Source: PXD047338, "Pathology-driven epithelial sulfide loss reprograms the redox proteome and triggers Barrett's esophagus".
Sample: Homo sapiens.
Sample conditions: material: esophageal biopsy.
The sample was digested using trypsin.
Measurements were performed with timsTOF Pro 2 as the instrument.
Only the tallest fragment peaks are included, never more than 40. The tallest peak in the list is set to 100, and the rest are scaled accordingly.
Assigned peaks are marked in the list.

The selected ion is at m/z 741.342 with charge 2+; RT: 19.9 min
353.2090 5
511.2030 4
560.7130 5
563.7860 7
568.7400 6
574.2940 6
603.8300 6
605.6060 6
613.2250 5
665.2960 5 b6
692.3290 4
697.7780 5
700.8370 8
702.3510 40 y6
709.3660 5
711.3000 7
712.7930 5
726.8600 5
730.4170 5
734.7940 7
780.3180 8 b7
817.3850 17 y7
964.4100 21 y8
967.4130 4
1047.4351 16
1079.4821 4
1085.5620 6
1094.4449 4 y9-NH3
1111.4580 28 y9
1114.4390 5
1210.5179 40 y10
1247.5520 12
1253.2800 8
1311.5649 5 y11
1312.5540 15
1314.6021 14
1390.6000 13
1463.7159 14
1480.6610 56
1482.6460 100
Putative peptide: AVTVM[+15.9949]M[+15.9949]DPNSTQR [very high, 99%]
Calculated monoisotopic mass: 1480.6650 Da
Matched intensity: 31%
Cleavages seen: 6 of 12
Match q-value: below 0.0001
Protein match: Exportin-5 (XPO5, Q9HAV4)
Protein positions: 16-28
Taxon: Homo sapiens
Observed mass: 1480.669 Da
Order not shown by the fragments: A1-V2, P8-R13